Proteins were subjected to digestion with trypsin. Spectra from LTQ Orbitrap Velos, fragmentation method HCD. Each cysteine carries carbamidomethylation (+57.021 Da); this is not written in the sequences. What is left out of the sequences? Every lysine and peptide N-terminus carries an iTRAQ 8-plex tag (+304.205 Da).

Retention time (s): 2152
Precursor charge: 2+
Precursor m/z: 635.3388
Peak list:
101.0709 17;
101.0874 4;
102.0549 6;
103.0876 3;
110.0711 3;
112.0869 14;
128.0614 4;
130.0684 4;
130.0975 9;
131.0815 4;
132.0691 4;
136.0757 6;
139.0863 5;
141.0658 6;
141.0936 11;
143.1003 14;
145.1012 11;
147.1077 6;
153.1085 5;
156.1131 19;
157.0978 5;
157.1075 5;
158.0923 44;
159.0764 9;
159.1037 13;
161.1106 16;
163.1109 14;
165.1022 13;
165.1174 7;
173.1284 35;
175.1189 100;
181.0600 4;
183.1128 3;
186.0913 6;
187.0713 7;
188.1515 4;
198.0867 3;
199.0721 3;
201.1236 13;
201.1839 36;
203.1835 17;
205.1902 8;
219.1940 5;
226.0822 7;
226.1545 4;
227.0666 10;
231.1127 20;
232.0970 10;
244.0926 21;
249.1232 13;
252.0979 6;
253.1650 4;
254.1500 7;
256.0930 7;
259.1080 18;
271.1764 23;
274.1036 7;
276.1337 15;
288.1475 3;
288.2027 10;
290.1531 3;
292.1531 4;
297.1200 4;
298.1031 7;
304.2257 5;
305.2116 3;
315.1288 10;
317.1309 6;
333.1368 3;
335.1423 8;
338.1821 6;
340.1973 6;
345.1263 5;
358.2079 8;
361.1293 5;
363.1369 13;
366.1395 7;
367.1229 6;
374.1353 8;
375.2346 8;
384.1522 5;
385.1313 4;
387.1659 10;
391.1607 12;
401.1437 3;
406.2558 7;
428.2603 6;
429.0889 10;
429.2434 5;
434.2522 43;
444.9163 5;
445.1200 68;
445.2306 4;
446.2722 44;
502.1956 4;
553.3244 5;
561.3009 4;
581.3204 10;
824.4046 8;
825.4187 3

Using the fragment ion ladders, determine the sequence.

The precursor m/z of 635.3388 at charge 2+ translates to a neutral mass of 1268.663 Da.

Take water plus a proton (19.018) as the start and read the y series from the C-terminus:
y1 175.1189: +156.1011 = R
y2 288.2027: +113.0838 = L/I
y3 375.2346: +87.0319 = S
y4 446.2722: +71.0376 = A
y5 561.3009: +115.0287 = D
MH+ - last y ion: 708.37 = residues left unassigned

From a start of one proton (1.007), the b ions read from the N-terminal end:
b1 434.2522: +433.2449 = E with the terminal +304.21
b2 581.3204: +147.0682 = F
b4 824.4046: +243.0842 = a gap consistent with D + Q, or E + N, or G + W

The complement of y 561.3009 lies 128.06 from b 581.3204: Q

The peptide comes out as EFQDASLR, calculated mass 1268.667 Da. The masses do not tell L from I, so that choice is not read from the ladders.

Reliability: secure
Fragment assignments: 101.0709 (imm(Q)); 102.0549 (imm(E)); 112.0869 (imm(R-17)); 157.1075 (y1-18); 158.0923 (y1-17); 175.1189 (y1); 256.0930 (int DAS-18); 271.1764 (y2-17); 274.1036 (int DAS); 288.2027 (y2); 305.2116 (cleaved tag); 315.1288 (int QDA); 358.2079 (y3-17); 375.2346 (y3); 391.1607 (int FQD); 406.2558 (a1); 428.2603 (y4-18); 429.2434 (y4-17); 434.2522 (b1); 446.2722 (y4); 553.3244 (a2); 561.3009 (y5); 581.3204 (b2); 824.4046 (b4); 825.4187 (b4 isotope)